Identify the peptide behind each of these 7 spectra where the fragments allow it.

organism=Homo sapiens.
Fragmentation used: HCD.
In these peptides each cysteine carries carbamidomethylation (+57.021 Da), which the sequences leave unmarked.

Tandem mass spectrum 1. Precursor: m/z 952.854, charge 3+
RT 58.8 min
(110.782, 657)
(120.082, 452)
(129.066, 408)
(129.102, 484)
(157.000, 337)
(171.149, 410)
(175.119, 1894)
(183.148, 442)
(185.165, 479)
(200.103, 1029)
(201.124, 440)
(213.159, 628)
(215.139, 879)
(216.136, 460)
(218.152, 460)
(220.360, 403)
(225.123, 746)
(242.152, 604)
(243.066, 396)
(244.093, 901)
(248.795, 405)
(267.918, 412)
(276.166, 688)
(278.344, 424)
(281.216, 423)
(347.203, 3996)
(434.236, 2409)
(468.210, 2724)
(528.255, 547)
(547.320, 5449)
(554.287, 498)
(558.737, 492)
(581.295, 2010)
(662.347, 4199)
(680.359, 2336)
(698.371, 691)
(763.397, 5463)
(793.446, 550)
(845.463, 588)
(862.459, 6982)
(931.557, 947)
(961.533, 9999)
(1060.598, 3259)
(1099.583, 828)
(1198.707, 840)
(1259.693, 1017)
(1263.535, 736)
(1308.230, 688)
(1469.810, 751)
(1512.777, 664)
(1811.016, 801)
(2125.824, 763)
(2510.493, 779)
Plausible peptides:
- AGPIGM[+15.9949]VTLLVAKAMGAAQVVVTDLSATR | low, 45%
- AGPIGMVTLLVAKAM[+15.9949]GAAQVVVTDLSATR | low, 40%
Protein match: Sorbitol dehydrogenase (SORD, Q00796)
Assignments (best match): 129.066: b2, 175.119: y1, 185.165: int. LV-CO, 200.103: int. AQ, 201.124: int. VT, 213.159: int. LV, 215.139: int. TL, 276.166: y2, 347.203: y3, 434.236: y4, 547.320: y5, 662.347: y6, 763.397: y7, 862.459: y8, 961.533: y9, 1060.598: y10, 1259.693: y12, 1469.810: b15

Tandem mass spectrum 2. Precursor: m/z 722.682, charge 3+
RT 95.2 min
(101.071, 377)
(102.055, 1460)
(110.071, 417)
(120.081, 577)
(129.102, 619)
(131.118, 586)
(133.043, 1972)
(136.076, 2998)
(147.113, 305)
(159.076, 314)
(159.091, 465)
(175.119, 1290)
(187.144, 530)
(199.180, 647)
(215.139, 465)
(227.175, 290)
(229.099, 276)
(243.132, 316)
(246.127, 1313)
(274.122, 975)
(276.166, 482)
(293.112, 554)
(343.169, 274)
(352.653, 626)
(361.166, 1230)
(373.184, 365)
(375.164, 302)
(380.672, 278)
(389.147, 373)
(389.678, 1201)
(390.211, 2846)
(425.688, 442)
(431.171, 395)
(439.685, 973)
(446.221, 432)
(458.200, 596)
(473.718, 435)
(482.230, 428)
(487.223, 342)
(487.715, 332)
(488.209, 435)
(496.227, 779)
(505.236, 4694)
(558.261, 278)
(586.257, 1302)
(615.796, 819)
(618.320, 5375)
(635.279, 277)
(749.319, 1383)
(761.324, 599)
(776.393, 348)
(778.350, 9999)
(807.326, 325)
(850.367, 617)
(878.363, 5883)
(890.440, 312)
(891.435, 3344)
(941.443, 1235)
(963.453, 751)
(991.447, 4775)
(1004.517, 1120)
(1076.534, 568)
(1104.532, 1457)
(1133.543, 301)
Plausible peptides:
- [+42.0106]-NKADRDQYELLCLDNTR | high, 99%
Protein match: Serotransferrin (TF, P02787)
Assignments: 101.071: imm(Q), 102.055: imm(E), 133.043: imm(C(cam)), 136.076: imm(Y), 175.119: y1, 199.180: int. LL-CO, 215.139: int. EL-CO, 227.175: int. LL, 243.132: int. EL, 246.127: int. LC-CO, 274.122: int. LC, 276.166: y2, 293.112: int. YE, 343.169: int. ADR, 373.184: y3-NH3, 380.672: y6-H2O^2+, 389.147: int. CLD, 389.678: y6^2+, 390.211: y3, 446.221: y7^2+, 458.200: int. ADRD, 487.223: y4-H2O, 488.209: y4-NH3, 505.236: y4, 618.320: y5, 761.324: y6-NH3, 778.350: y6, 891.435: y7, 941.443: y15^2+, 1004.517: y8

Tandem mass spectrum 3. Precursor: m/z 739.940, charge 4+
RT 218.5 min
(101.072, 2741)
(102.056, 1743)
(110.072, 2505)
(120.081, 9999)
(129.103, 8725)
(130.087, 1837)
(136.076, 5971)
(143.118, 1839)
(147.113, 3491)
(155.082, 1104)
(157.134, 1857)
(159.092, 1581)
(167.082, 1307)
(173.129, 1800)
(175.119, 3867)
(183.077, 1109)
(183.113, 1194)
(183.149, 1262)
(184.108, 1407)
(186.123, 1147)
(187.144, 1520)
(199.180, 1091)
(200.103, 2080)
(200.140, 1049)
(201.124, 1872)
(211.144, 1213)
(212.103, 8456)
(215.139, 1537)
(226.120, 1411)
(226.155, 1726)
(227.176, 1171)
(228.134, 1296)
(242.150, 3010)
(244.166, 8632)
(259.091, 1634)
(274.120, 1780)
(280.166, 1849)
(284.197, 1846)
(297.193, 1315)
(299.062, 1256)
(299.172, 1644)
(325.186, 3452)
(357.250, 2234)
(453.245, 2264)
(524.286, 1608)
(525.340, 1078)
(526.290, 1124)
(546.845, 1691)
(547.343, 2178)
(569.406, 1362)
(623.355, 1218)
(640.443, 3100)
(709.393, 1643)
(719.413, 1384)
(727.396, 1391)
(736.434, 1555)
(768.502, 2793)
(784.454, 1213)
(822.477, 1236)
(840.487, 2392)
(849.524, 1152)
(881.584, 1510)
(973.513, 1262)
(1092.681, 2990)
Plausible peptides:
- EELNKLLGKVTIAQ[+0.9840]GGVLPNIQAVLLPK | medium, 75%
- EELNKLLGKVTIAQGGVLPNIQAVLLPK at M+1 | very low, 15%
Assignments (best match): 101.072: imm(Q), 102.056: a1, 129.103: y1-H2O, 130.087: y1-NH3, 147.113: y1, 226.155: y2-H2O, 244.166: y2, 259.091: b2, 284.197: int. LLG, 299.172: int. QAV, 325.186: int. LPN, 357.250: y3, 453.245: int. PNIQ, 524.286: int. PNIQA, 546.845: y10^2+, 547.343: y10^2+ isotope, 569.406: y5, 623.355: int. PNIQAV, 640.443: y6, 709.393: b6-H2O, 727.396: b6, 768.502: y7, 822.477: b7-H2O, 840.487: b7, 881.584: y8, 1092.681: y10

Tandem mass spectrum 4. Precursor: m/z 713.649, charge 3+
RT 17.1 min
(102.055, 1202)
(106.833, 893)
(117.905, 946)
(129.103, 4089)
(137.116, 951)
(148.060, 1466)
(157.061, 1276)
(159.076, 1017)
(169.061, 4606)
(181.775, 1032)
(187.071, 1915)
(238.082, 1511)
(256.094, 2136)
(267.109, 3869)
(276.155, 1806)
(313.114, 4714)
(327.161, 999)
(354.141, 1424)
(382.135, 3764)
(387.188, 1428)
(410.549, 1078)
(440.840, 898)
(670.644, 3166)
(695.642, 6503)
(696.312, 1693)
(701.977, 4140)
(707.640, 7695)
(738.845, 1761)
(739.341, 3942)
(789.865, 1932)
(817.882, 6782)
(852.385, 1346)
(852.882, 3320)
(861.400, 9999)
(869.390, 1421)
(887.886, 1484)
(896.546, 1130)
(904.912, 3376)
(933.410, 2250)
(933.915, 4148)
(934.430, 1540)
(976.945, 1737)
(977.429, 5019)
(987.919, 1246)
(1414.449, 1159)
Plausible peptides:
- EGSGSSGTGEQKEDQKEEKQ[+0.9840] | fairly high, 90%
Protein match: Stress-70 protein, mitochondrial (HSPA9, P38646)
Assignments: 102.055: a1, 148.060: y1, 159.076: a2, 169.061: b2-H2O, 187.071: b2, 256.094: b3-H2O, 276.155: y2, 313.114: b4-H2O, 387.188: y3-H2O, 707.640: precursor-H2O^3+, 738.845: y12^2+, 817.882: y14^2+, 852.385: y15-H2O^2+, 852.882: y15-NH3^2+, 861.400: y15^2+, 904.912: y16^2+, 933.410: y17^2+, 933.915: y17^2+ isotope, 976.945: y18^2+, 987.919: b19-NH3^2+

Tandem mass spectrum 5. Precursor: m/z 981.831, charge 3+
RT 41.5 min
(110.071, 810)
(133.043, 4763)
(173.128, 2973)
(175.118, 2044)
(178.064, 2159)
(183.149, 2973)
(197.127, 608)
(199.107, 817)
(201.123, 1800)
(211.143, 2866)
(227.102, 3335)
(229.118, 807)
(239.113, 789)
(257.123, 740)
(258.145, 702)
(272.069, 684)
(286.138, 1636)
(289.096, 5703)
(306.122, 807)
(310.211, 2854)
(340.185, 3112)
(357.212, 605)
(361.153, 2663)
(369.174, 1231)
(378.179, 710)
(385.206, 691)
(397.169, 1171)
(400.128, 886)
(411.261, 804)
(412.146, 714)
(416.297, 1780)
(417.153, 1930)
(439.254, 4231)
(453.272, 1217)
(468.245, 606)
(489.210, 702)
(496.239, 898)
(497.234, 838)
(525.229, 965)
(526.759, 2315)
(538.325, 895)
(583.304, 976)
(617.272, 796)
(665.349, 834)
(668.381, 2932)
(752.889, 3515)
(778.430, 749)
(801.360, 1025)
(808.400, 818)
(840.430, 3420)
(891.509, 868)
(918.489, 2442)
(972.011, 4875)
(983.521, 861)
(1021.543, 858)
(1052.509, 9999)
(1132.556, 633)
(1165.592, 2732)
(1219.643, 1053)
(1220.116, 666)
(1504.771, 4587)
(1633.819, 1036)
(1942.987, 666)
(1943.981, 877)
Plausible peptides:
- SICQQN[+0.9840]GIVPIVEPEILPDGDHDLKR | high, 98%
Assignments: 110.071: imm(H), 133.043: imm(C(cam)), 173.128: a2, 175.118: y1, 183.149: int. PI-CO, 197.127: int. VP, 199.107: int. EP-CO, 201.123: b2, 211.143: int. PI, 227.102: int. EP, 229.118: int. VE, 257.123: int. QQ, 286.138: int. N[+0.9840]GI, 289.096: int. CQ, 310.211: int. IVP, 340.185: int. PEI, 357.212: int. DLK, 361.153: b3, 385.206: int. N[+0.9840]GIV, 416.297: y3, 417.153: int. CQQ, 439.254: int. PIVE, 453.272: int. PEIL, 489.210: b4, 526.759: y9^2+, 583.304: y10^2+, 617.272: b5, 665.349: int. PIVEPE, 668.381: y5, 752.889: y13^2+, 808.400: y14-H2O^2+, 840.430: y7, 972.011: y17^2+, 1021.543: y18^2+, 1052.509: y9, 1165.592: y10, 1504.771: y13, 1633.819: y14

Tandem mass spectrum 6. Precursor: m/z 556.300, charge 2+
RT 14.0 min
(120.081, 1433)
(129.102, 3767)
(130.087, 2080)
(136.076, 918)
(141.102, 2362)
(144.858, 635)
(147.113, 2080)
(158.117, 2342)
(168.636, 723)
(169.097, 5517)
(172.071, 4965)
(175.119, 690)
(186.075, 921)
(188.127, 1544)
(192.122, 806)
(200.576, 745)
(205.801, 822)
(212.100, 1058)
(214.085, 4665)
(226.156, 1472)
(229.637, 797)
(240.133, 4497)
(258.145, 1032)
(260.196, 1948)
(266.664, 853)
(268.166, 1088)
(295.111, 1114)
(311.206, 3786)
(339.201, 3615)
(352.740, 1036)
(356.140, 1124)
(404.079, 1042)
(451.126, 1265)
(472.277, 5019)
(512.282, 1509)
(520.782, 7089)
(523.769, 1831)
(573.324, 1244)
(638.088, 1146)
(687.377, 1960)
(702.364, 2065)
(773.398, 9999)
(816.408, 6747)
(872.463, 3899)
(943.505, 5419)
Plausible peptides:
- APAVAETPDIK | fairly high, 90%
Protein match: Small ribosomal subunit protein uS7 (RPS5, P46782)
Assignments: 129.102: y1-H2O, 130.087: y1-NH3, 141.102: a2, 147.113: y1, 169.097: b2, 240.133: b3, 260.196: y2, 268.166: int. PAV, 311.206: a4, 339.201: b4, 472.277: y4, 520.782: y10^2+, 573.324: y5, 702.364: y6, 773.398: y7, 872.463: y8, 943.505: y9

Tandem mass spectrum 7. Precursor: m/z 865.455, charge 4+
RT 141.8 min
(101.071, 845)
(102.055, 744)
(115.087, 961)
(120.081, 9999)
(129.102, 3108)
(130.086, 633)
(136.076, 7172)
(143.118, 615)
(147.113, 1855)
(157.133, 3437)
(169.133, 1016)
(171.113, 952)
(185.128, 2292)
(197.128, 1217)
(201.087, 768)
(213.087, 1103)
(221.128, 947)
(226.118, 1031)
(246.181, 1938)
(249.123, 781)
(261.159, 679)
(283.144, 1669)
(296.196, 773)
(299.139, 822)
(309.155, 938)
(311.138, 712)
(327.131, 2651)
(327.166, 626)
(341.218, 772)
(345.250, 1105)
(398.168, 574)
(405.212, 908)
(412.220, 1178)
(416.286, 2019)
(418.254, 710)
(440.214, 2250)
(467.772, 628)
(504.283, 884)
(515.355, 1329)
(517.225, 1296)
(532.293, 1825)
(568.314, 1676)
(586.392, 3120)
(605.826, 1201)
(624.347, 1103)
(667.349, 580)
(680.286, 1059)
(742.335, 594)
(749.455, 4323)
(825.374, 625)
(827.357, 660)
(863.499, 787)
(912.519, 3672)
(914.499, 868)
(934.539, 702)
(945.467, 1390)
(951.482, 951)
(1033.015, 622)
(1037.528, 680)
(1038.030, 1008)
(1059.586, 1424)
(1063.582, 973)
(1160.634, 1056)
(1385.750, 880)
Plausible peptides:
- LAPN[+0.9840]NLKPVVAEFYGSKEDPQTFYYAVAVVK | low, 45%
- LAPNN[+0.9840]LKPVVAEFYGSKEDPQTFYYAVAVVK | low, 45%
- LAPNNLKPVVAEFYGSKEDPQTFYYAVAVVK at M+1 | very low, 10%
Protein match: Serotransferrin (TF, P02787)
Assignments (best match): 101.071: imm(Q), 102.055: imm(E), 120.081: imm(F), 129.102: y1-H2O, 130.086: y1-NH3, 136.076: imm(Y), 143.118: int. VA-CO, 147.113: y1, 157.133: a2, 169.133: int. PV-CO, 171.113: int. VA, 185.128: b2, 197.128: int. PV, 201.087: int. AE, 213.087: int. PN[+0.9840], 221.128: int. TF-CO, 226.118: int. PQ, 246.181: y2, 249.123: int. TF, 283.144: int. FY-CO, 296.196: int. PVV, 299.139: int. YY-CO, 309.155: int. PQT-H2O, 311.138: int. FY, 327.131: int. YY, 327.166: int. PQT, 341.218: int. AVAV, 345.250: y3, 398.168: int. YYA, 405.212: int. YAVA, 416.286: y4, 440.214: int. PN[+0.9840]NL, 515.355: y5, 586.392: y6, 749.455: y7, 912.519: y8, 951.482: y17^2+, 1033.015: y18^2+, 1037.528: b19^2+, 1038.030: b19^2+ isotope, 1059.586: y9, 1160.634: y10, 1385.750: y12